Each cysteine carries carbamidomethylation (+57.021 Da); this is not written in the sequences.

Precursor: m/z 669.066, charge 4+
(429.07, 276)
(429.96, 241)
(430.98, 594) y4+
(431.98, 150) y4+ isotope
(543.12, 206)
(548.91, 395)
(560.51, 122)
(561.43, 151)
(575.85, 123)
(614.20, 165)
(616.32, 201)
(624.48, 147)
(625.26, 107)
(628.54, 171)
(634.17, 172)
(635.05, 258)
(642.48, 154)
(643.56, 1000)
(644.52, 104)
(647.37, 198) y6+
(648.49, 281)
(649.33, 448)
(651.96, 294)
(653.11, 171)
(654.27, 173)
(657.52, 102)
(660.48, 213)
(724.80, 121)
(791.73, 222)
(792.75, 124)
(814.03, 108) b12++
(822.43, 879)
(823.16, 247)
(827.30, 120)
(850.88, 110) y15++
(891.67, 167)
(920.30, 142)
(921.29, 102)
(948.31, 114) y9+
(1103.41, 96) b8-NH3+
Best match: YHNRDTWFQLQHVDADSEVQGK, probability 90%
Bonds covered: 5 of 21 | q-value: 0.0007 | Neutral mass: 2672.235 Da

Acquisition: Proteins were cut into peptides with trypsin. Fragmentation used: CID. Fragment m/z values are accurate only to about 0.5.